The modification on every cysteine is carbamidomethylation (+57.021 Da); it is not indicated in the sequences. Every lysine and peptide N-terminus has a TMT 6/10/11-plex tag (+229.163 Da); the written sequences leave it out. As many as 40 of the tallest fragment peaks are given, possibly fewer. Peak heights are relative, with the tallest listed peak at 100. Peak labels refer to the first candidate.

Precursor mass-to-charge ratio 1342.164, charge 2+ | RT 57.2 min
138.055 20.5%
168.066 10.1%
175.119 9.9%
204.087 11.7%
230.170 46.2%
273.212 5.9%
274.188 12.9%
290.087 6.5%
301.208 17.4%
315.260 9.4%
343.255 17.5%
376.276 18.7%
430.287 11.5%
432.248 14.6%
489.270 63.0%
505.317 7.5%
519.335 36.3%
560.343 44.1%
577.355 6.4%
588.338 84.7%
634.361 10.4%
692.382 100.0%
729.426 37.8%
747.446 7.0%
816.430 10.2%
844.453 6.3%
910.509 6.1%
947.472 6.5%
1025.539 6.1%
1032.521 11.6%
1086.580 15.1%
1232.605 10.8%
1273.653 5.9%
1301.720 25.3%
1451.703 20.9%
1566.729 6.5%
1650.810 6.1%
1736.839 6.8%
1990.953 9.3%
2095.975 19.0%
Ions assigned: y1 (175.12); cleaved tag (230.17); a1 (273.21); y2 (274.19); b1 (301.21); b2 (432.25); b3 (489.27); a4 (560.34); b4 (588.34); y6 (729.43); b6 (816.43); y7 (844.45); b7 (947.47); y9 (1086.58); b10 (1232.61); y12 (1451.70); y13 (1566.73); y15 (1736.84); y18 (2095.98)
Best candidate: AMGVPMMGLDYSDEIN(+0.98)QVVEVR
Confidence in the match: 0.90
Modified residues: deamidation on N16 | Elemental formula: C112[13C]4H188N27[15N]O38S3 | Bond coverage: 13 of 21 | Protein: Pregnancy zone protein (Pzp, Q61838) | Position in protein: 719-740 | Taxon: Mus musculus

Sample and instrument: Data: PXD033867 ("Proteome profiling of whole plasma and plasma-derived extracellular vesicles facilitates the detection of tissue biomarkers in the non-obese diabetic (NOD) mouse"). Origin (species): Mus musculus. Experimental condition: strain: NOD; fraction: HiRIEF fraction 02. Proteins were cut into peptides with trypsin. Precursors were fragmented using HCD; instrument: Q Exactive HF.